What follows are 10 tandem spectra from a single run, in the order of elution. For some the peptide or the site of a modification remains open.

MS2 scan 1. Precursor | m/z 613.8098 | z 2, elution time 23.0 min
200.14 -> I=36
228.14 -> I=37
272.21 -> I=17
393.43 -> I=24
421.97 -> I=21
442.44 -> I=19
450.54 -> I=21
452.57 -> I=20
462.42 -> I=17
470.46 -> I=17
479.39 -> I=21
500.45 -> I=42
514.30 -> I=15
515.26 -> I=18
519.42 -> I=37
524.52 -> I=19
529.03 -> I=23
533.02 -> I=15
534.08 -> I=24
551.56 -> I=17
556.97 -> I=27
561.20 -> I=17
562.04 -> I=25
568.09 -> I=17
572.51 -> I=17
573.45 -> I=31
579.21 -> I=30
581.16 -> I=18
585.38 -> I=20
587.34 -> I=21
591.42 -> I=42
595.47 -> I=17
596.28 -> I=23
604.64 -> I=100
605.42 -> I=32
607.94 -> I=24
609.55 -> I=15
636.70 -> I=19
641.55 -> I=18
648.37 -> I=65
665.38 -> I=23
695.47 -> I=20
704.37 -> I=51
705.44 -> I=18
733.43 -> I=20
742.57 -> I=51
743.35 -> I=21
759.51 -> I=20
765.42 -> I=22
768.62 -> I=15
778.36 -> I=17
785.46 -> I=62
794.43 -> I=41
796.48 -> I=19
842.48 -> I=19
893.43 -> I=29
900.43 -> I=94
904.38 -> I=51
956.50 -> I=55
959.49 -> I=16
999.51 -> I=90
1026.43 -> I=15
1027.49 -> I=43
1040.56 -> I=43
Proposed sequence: [Carbamidomethyl]-GLVDHGESVTR
Confidence in the match: medium
Peak identities: 462.42 [y4] | 591.42 [y5] | 648.37 [y6] | 785.46 [y7] | 393.43 [y7^2] | 900.43 [y8] | 999.51 [y9] | 500.45 [y9^2] | 556.97 [y10^2] | 228.14 [b2] | 579.21 [b5] | 765.42 [b7] | 561.20 [b5-H2O] | 200.14 [a2] | 604.64 [parent-H2O^2]

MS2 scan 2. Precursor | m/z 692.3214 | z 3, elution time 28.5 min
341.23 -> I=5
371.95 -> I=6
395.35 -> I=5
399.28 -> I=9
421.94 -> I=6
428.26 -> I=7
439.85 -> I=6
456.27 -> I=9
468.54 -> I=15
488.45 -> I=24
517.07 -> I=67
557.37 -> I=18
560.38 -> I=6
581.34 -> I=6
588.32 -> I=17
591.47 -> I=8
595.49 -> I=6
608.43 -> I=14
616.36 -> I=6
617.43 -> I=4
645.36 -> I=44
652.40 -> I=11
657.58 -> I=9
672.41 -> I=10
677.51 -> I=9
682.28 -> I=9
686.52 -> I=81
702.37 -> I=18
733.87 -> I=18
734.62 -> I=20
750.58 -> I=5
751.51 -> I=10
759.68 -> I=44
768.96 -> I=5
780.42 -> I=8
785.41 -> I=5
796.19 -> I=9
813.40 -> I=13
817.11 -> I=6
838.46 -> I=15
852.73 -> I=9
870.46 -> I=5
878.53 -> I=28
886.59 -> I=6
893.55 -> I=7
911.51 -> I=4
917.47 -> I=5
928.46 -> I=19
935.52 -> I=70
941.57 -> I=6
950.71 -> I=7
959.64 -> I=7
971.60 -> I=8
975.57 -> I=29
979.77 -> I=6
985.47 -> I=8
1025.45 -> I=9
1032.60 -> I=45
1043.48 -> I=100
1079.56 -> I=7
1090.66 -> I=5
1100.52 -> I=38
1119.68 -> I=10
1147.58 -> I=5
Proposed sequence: RGDVC[Carbamidomethyl]GPADDPPSVAE[Carbamidomethyl]TFK
Confidence in the match: fairly high
Mods: carbamidomethylation on C5 and carbamidomethylation on E16 | Matched intensity: 53% | Cleavages seen: 12 of 18 | Order taken from the database: R1-V4, P7-A8, T17-K19
Peak identities: 395.35 [y3] | 581.34 [y4] | 652.40 [y5] | 751.51 [y6] | 838.46 [y7] | 935.52 [y8] | 468.54 [y8^2] | 1032.60 [y9] | 517.07 [y9^2] | 1147.58 [y10] | 428.26 [b4] | 588.32 [b5] | 645.36 [b6] | 813.40 [b8] | 928.46 [b9] | 1043.48 [b10] | 917.47 [y8-H2O] | 1025.45 [b10-H2O] | 785.41 [a8] | 686.52 [parent-H2O^3]

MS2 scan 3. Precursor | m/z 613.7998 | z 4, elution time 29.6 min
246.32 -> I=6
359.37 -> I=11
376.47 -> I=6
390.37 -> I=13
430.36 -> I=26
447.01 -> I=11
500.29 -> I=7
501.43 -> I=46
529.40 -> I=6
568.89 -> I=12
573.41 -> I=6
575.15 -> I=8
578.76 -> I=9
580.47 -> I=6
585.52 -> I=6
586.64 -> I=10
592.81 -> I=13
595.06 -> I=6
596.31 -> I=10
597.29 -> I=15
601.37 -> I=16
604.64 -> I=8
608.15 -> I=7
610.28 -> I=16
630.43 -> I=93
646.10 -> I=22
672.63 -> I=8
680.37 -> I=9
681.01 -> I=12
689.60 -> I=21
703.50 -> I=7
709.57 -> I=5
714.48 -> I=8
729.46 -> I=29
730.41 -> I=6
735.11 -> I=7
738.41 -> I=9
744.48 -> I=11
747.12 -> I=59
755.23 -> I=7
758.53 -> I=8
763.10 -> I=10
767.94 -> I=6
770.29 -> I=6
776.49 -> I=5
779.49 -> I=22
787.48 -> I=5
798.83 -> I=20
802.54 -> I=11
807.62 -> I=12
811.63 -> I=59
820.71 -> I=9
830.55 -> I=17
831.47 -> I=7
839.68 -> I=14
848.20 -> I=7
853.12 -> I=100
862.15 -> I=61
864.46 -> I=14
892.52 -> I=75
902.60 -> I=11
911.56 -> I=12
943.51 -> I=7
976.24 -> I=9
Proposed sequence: LARDEGHIPDDASDETVEAALAR with an M+1 precursor
Confidence in the match: high
Mods: none | Matched intensity: 70% | Cleavages seen: 13 of 22 | Order taken from the database: L1-H7, P9-D11, A22-R23
Peak identities: 246.32 [y2] | 359.37 [y3] | 430.36 [y4] | 501.43 [y5] | 630.43 [y6] | 729.46 [y7] | 830.55 [y8] | 779.49 [b7] | 390.37 [b7^2] | 892.52 [b8] | 447.01 [b8^2] | 610.28 [b11^2] | 646.10 [b12^2] | 689.60 [b13^2] | 747.12 [b14^2] | 811.63 [b15^2] | 862.15 [b16^2] | 911.56 [b17^2] | 976.24 [b18^2] | 601.37 [b11-H2O^2] | 680.37 [b13-H2O^2] | 802.54 [b15-H2O^2] | 853.12 [b16-H2O^2] | 902.60 [b17-H2O^2] | 730.41 [y7+i] | 831.47 [y8+i]

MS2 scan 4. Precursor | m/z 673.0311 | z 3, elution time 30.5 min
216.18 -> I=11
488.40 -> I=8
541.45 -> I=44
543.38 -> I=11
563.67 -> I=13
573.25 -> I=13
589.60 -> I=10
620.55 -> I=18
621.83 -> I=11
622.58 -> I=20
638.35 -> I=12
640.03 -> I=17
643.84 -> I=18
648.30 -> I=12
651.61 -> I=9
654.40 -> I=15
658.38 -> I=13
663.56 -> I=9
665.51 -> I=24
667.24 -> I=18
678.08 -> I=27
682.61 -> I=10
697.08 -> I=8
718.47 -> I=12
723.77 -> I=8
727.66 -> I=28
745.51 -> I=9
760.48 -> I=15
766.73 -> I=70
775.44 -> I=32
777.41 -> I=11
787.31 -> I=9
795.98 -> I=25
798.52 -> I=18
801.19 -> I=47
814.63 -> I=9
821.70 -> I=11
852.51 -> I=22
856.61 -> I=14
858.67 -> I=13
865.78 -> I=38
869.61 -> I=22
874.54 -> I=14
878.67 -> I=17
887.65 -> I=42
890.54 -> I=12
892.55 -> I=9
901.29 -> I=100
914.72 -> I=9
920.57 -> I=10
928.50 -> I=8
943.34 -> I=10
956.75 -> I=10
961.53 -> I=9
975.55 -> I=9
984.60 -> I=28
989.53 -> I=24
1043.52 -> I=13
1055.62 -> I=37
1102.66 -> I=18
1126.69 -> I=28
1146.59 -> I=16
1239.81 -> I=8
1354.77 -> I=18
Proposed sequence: SKAEFVDLAADAEKPAVVR with an M+1 precursor
Confidence in the match: high
Mods: none | Matched intensity: 46% | Cleavages seen: 12 of 18 | Order taken from the database: S1-K2, E13-K14, P15-R19
Peak identities: 541.45 [y5] | 798.52 [y7] | 869.61 [y8] | 984.60 [y9] | 1055.62 [y10] | 1126.69 [y11] | 1239.81 [y12] | 620.55 [y12^2] | 1354.77 [y13] | 678.08 [y13^2] | 727.66 [y14^2] | 801.19 [y15^2] | 865.78 [y16^2] | 901.29 [y17^2] | 216.18 [b2] | 777.41 [b7] | 890.54 [b8] | 961.53 [b9] | 852.51 [y8-NH3] | 856.61 [y16-H2O^2] | 665.51 [b13-H2O^2]

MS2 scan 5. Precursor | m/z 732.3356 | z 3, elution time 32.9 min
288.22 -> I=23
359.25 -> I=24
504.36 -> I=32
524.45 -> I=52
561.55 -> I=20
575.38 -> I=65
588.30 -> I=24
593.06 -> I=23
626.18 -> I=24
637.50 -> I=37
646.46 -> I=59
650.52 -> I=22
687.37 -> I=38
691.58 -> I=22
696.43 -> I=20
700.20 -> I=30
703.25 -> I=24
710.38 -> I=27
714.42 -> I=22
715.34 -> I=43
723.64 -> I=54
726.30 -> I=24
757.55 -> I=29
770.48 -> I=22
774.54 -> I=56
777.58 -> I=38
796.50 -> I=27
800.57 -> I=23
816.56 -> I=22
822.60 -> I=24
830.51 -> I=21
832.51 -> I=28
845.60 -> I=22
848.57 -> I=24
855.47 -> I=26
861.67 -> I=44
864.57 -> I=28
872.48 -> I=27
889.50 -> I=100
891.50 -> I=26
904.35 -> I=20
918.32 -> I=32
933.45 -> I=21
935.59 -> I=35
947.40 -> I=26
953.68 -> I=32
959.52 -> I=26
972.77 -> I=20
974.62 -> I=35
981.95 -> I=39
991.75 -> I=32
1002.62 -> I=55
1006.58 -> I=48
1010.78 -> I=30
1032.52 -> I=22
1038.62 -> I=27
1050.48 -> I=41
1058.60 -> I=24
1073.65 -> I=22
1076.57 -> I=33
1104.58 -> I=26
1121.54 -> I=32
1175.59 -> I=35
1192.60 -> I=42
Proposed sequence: VFNDEQDSDAALDQAASEIR with an M+1 precursor
Confidence in the match: high
Mods: none | Matched intensity: 37% | Cleavages seen: 12 of 19 | Order taken from the database: V1-F2, N3-D7, S17-I19
Peak identities: 504.36 [y4] | 575.38 [y5] | 646.46 [y6] | 774.54 [y7] | 889.50 [y8] | 1002.62 [y9] | 1073.65 [y10] | 974.62 [y18^2] | 848.57 [b7] | 935.59 [b8] | 1050.48 [b9] | 1121.54 [b10] | 561.55 [b10^2] | 1192.60 [b11] | 1010.78 [b19^2] | 872.48 [y8-NH3] | 830.51 [b7-H2O] | 1032.52 [b9-H2O] | 288.22 [y2 or y5^2] | 726.30 [parent-H2O^3]

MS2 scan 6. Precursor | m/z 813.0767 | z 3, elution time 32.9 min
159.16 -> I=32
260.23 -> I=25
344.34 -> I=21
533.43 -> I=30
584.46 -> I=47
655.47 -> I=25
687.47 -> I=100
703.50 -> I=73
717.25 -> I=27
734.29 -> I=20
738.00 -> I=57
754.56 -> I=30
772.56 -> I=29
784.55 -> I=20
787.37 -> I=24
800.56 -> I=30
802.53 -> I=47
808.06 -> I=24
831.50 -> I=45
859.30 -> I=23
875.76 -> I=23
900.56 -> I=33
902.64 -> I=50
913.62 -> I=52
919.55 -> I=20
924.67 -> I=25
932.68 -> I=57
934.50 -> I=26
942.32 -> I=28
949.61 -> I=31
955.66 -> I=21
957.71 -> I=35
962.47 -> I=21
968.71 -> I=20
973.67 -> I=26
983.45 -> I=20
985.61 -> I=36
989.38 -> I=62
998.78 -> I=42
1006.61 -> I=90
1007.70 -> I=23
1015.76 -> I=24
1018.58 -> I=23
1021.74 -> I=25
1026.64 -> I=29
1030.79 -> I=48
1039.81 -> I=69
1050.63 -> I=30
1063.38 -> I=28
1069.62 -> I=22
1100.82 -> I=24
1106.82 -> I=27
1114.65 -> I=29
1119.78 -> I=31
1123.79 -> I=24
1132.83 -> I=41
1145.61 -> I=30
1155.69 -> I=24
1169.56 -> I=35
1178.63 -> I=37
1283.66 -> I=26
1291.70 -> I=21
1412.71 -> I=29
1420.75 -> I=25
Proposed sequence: TAWTLNNSKEIEM[Oxidation]AQGLSADIK with an M+1 precursor
Confidence in the match: high
Mods: oxidation on M13 | Matched intensity: 35% | Cleavages seen: 13 of 21 | Order taken from the database: T1-A2, N7-K9, E12-M13, G16-L17, S18-D20, I21-K22
Peak identities: 260.23 [y2] | 533.43 [y5] | 703.50 [y7] | 831.50 [y8] | 902.64 [y9] | 1178.63 [y11] | 1291.70 [y12] | 1420.75 [y13] | 875.76 [y16^2] | 932.68 [y17^2] | 989.38 [y18^2] | 1039.81 [y19^2] | 1132.83 [y20^2] | 687.47 [b6] | 344.34 [b6^2] | 1123.79 [y20-H2O^2] | 1145.61 [b10 or b21^2] | 159.16 [immonium W]

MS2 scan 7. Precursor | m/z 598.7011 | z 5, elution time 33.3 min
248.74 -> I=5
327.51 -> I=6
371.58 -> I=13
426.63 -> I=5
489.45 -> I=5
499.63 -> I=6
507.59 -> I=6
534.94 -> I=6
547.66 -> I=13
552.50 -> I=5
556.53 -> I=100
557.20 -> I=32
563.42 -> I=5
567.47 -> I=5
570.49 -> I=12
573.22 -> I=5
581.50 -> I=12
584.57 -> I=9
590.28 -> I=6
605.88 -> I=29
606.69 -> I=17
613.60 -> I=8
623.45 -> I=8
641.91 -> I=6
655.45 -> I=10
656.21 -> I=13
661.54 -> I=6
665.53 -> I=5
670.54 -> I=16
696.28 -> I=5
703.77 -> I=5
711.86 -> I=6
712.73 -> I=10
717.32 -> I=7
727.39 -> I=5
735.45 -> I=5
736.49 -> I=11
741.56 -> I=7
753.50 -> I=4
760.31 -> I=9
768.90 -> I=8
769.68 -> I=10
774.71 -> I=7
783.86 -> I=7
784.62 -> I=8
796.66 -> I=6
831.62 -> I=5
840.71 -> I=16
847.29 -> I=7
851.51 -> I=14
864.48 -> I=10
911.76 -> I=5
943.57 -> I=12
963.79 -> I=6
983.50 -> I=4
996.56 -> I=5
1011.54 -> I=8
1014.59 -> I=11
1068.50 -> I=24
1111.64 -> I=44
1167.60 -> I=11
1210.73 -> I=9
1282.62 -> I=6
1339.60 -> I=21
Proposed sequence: ADIDHALDC[Carbamidomethyl]GVDGINLVVPASDKHVETK with an M+1 precursor
Confidence in the match: high
Mods: carbamidomethylation on C9 | Matched intensity: 60% | Cleavages seen: 16 of 27 | Order taken from the database: A1-A6, N15-L16, S21-D22, H24-K28
Peak identities: 613.60 [y5] | 741.56 [y6] | 371.58 [y6^2] | 943.57 [y8] | 1014.59 [y9] | 1111.64 [y10] | 556.53 [y10^2] | 1210.73 [y11] | 605.88 [y11^2] | 655.45 [y12^2] | 768.90 [y14^2] | 911.76 [y17^2] | 623.45 [b6] | 736.49 [b7] | 851.51 [b8] | 1011.54 [b9] | 1068.50 [b10] | 534.94 [b10^2] | 1167.60 [b11] | 584.57 [b11^2] | 1282.62 [b12] | 641.91 [b12^2] | 1339.60 [b13] | 670.54 [b13^2] | 840.71 [b16^2] | 996.56 [y9-H2O] | 831.62 [b16-H2O^2] | 983.50 [a9]

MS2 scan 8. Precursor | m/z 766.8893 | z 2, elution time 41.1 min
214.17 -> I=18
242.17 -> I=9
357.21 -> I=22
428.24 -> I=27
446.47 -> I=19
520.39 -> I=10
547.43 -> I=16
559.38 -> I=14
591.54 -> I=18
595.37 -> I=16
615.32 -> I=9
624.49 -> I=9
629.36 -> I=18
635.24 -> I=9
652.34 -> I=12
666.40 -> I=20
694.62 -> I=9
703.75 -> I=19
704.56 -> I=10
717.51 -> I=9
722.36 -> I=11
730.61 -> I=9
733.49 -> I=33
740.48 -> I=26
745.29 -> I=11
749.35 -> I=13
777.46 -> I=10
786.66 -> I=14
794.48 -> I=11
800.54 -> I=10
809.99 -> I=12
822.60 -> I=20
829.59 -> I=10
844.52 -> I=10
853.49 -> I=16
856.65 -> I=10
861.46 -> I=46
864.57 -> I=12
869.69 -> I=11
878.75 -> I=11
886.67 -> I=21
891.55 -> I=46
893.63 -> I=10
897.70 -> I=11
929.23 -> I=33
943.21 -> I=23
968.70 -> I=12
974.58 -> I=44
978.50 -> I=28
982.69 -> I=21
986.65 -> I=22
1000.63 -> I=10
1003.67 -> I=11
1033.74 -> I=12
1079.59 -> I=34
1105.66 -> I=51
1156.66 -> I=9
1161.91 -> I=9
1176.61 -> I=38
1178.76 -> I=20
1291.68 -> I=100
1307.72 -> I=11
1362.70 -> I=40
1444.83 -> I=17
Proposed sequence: [Carbamidomethyl]-LADAMLQWMQLR
Confidence in the match: fairly high
Mods: carbamidomethylation on the N-terminus | Matched intensity: 40% | Cleavages seen: 8 of 11 | Order taken from the database: M9-R12
Peak identities: 547.43 [y4] | 733.49 [y5] | 861.46 [y6] | 974.58 [y7] | 1105.66 [y8] | 1176.61 [y9] | 1291.68 [y10] | 1362.70 [y11] | 242.17 [b2] | 357.21 [b3] | 428.24 [b4] | 559.38 [b5] | 800.54 [b7] | 986.65 [b8] | 214.17 [a2]

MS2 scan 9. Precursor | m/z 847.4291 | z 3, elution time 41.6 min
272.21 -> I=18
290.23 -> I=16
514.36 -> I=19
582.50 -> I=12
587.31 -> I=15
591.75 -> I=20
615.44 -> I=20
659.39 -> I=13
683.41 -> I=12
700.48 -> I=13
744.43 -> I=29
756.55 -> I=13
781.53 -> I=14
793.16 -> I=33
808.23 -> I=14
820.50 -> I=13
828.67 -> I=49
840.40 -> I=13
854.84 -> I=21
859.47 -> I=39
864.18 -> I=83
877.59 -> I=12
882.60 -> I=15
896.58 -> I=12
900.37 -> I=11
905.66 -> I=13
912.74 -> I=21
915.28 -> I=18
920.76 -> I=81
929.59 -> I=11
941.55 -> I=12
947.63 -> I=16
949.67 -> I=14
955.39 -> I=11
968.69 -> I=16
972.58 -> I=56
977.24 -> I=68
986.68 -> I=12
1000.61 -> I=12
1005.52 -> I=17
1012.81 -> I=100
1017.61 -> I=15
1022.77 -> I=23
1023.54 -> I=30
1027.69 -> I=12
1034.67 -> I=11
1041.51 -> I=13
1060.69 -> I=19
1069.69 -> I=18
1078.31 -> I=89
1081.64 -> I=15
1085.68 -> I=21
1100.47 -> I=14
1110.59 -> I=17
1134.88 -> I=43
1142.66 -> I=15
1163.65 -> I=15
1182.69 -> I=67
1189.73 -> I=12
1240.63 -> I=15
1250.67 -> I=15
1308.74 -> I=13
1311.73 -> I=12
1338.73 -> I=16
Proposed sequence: DGVLMALLAAGTHAAEPFDNRVDR with an M+1 precursor
Confidence in the match: high
Mods: none | Matched intensity: 42% | Cleavages seen: 11 of 23 | Order taken from the database: D1-V3, G11-H13, A14-D19, N20-V22, D23-R24
Peak identities: 290.23 [y2] | 659.39 [y5] | 793.16 [y14^2] | 828.67 [y15^2] | 864.18 [y16^2] | 920.76 [y17^2] | 977.24 [y18^2] | 1012.81 [y19^2] | 1078.31 [y20^2] | 1134.88 [y21^2] | 272.21 [b3] | 587.31 [b6] | 700.48 [b7] | 955.39 [b10] | 1250.67 [b13]

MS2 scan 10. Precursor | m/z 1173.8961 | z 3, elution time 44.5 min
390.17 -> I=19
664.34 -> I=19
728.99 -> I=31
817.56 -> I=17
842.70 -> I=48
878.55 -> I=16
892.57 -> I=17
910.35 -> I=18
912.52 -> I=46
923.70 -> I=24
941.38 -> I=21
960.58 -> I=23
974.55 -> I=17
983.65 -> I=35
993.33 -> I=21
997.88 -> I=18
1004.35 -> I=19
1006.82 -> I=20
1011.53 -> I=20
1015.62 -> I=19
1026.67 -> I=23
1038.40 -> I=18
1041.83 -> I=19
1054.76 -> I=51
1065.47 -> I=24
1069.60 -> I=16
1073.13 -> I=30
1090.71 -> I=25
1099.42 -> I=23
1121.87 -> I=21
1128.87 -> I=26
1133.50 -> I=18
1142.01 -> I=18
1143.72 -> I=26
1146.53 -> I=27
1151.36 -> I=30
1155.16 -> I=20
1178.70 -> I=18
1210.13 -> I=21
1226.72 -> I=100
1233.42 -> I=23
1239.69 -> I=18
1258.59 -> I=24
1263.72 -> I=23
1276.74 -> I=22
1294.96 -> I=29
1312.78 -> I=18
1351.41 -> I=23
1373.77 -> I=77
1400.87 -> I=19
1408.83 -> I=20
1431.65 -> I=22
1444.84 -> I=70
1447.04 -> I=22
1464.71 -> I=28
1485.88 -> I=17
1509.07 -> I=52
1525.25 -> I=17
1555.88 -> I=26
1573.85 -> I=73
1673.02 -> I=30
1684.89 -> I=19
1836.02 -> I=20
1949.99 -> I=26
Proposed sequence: YPEIAQDNPAYHGINYVEAFGDAAFTFAAVTR with an M+1 precursor
Confidence in the match: high
Mods: none | Matched intensity: 47% | Cleavages seen: 15 of 31 | Order taken from the database: Y1-E3, A5-D7, P9-G13, Y16-V17, G21-D22, F25-T26, F27-R32
Peak identities: 664.34 [y6] | 912.52 [y8] | 983.65 [y9] | 1054.76 [y10] | 1226.72 [y12] | 1373.77 [y13] | 1444.84 [y14] | 1573.85 [y15] | 1836.02 [y17] | 1949.99 [y18] | 1294.96 [y24^2] | 1509.07 [y28^2] | 390.17 [b3] | 817.56 [b7] | 728.99 [b13^2] | 842.70 [b15^2] | 1233.42 [b22^2] | 1555.88 [y15-H2O] | 1011.53 [b9-NH3] | 1673.02 [b31^2 or y16]

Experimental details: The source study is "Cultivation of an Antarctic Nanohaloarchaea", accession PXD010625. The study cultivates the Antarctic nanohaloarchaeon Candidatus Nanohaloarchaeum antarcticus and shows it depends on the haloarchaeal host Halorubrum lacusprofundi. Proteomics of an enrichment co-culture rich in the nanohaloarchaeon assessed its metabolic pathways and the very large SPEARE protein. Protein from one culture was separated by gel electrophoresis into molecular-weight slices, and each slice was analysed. The sample: run type: fraction series; organism: Candidatus Nanohaloarchaeum antarcticus with Halorubrum lacusprofundi (enrichment co-culture); material: cells (whole cell protein extract); extract: SDS-PAGE gel slice, in-gel trypsin digest; fraction: gel slice 52-95 kDa. The proteins were cleaved with trypsin. Instrument | Orbitrap Fusion Lumos. Fragment m/z values are accurate only to about 0.5.